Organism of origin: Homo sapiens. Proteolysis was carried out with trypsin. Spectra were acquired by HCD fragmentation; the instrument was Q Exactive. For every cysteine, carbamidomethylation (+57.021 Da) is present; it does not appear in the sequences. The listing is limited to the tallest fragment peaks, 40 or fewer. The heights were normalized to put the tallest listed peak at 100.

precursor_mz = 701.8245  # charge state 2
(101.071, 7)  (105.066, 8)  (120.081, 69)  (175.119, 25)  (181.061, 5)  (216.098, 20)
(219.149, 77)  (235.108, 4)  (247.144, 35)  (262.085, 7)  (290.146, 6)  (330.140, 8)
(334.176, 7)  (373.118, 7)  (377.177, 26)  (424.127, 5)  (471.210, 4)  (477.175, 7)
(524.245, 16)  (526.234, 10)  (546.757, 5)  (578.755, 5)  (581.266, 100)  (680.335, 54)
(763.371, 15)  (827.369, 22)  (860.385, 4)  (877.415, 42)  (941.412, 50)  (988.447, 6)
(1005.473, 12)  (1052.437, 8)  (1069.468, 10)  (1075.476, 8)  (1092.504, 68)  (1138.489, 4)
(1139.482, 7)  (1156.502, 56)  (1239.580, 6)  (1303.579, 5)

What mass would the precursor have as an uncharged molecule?
The neutral mass is 1401.634 Da, from (m/z − 1.00728) × 2.

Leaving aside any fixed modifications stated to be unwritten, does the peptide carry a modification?
Yes, it bears oxidation on M6.

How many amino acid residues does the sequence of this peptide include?
12 residues.

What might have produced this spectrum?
{"VFSQNM[+15.9949]VGFSDR": 0.99}

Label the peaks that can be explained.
{"101.071": "imm. Q", "120.081": "imm. F", "175.119": "y(1)", "216.098": "internal-SQ", "219.149": "a(2)", "235.108": "internal-FS", "247.144": "b(2)", "262.085": "internal-NM[+15.9949]", "290.146": "y(2)", "330.140": "internal-SQN", "334.176": "b(3)", "377.177": "y(3)", "471.210": "y(8)^2", "477.175": "internal-SQNM[+15.9949]", "524.245": "y(4)", "526.234": "y(9)-18^2", "546.757": "y(10)-64^2", "578.755": "y(10)^2", "581.266": "y(5)", "680.335": "y(6)", "763.371": "y(7)-64", "827.369": "y(7)", "877.415": "y(8)-64", "941.412": "y(8)", "1005.473": "y(9)-64", "1052.437": "y(9)-17", "1069.468": "y(9)", "1092.504": "y(10)-64", "1138.489": "y(10)-18", "1139.482": "y(10)-17", "1156.502": "y(10)", "1239.580": "y(11)-64", "1303.579": "y(11)"}

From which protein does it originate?
Myosin-binding protein C, cardiac-type (MYBPC3, Q14896), residues 1139 to 1150.

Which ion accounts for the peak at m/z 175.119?
The ion y(1) accounts for m/z 175.119: the last residue (R), charge 1+.

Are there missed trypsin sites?
It has none.